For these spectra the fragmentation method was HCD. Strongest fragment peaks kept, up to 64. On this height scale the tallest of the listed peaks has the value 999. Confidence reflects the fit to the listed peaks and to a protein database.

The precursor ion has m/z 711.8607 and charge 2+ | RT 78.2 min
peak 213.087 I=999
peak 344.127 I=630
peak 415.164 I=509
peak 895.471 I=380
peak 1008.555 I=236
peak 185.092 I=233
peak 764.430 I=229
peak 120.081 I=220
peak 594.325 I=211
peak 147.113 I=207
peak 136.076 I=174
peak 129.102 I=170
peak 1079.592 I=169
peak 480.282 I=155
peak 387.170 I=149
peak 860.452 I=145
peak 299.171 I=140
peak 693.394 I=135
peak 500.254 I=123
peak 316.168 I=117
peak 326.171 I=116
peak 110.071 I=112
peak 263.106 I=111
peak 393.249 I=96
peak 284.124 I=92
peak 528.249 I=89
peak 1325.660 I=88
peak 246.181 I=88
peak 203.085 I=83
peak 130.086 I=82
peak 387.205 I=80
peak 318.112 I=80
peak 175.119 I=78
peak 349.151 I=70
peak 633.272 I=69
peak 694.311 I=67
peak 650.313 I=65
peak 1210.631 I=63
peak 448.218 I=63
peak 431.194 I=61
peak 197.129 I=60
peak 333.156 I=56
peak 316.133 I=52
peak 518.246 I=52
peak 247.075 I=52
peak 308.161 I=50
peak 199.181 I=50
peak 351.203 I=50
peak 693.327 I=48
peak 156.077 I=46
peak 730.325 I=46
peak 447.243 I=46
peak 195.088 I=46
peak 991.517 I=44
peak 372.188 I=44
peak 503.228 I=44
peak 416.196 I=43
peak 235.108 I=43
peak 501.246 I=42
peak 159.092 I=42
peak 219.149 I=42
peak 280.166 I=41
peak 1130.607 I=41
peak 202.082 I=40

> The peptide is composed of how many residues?
Length: 13 residues.

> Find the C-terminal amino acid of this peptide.
The residue is lysine (K).

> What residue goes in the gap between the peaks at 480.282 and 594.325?
The interval measures 114.043 and matches asparagine (N), residue mass 114.043.

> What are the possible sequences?
- PDMAIMAVNSFVK [very strong]

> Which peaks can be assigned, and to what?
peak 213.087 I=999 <b(2)>
peak 344.127 I=630 <b(3)>
peak 415.164 I=509 <b(4)>
peak 895.471 I=380 <y(8)>
peak 1008.555 I=236 <y(9)>
peak 185.092 I=233 <a(2)>
peak 764.430 I=229 <y(7)>
peak 120.081 I=220 <Imm-F>
peak 594.325 I=211 <y(5)>
peak 147.113 I=207 <y(1)>
peak 136.076 I=174 <n/a>
peak 129.102 I=170 <y(1)-18>
peak 1079.592 I=169 <y(10)>
peak 480.282 I=155 <y(4)>
peak 387.170 I=149 <a(4)>
peak 860.452 I=145 <n/a>
peak 299.171 I=140 <n/a>
peak 693.394 I=135 <y(6)>
peak 500.254 I=123 <a(5)>
peak 316.168 I=117 <int MAI>
peak 326.171 I=116 <n/a>
peak 110.071 I=112 <n/a>
peak 263.106 I=111 <n/a>
peak 393.249 I=96 <y(3)>
peak 284.124 I=92 <n/a>
peak 528.249 I=89 <b(5)>
peak 1325.660 I=88 <y(12)>
peak 246.181 I=88 <y(2)>
peak 203.085 I=83 <int MA>
peak 130.086 I=82 <y(1)-17>
peak 387.205 I=80 <int AIMA>
peak 318.112 I=80 <int DMA>
peak 175.119 I=78 <n/a>
peak 349.151 I=70 <int NSF>
peak 633.272 I=69 <n/a>
peak 694.311 I=67 <n/a>
peak 650.313 I=65 <n/a>
peak 1210.631 I=63 <y(11)>
peak 448.218 I=63 <int VNSF>
peak 431.194 I=61 <int DMAI>
peak 197.129 I=60 <n/a>
peak 333.156 I=56 <n/a>
peak 316.133 I=52 <a(3)>
peak 518.246 I=52 <n/a>
peak 247.075 I=52 <int DM>
peak 308.161 I=50 <n/a>
peak 199.181 I=50 <n/a>
peak 351.203 I=50 <n/a>
peak 693.327 I=48 <n/a>
peak 156.077 I=46 <n/a>
peak 730.325 I=46 <b(7)>
peak 447.243 I=46 <n/a>
peak 195.088 I=46 <n/a>
peak 991.517 I=44 <n/a>
peak 372.188 I=44 <int AVNS>
peak 503.228 I=44 <n/a>
peak 416.196 I=43 <int MAVN>
peak 235.108 I=43 <int SF>
peak 501.246 I=42 <n/a>
peak 159.092 I=42 <n/a>
peak 219.149 I=42 <n/a>
peak 280.166 I=41 <n/a>
peak 1130.607 I=41 <n/a>
peak 202.082 I=40 <int NS>

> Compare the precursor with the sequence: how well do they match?
Error +1.5 ppm vs. calculated m/z 711.8596.

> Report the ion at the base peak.
The peak at m/z 213.087 is assigned to b(2), which represents the first 2 residues (PD), charge 1+.

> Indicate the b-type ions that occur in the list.
b2, b3, b4, b5 and b7.

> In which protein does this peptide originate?
AP-2 complex subunit beta (AP2B1, P63010), residues 81 to 93.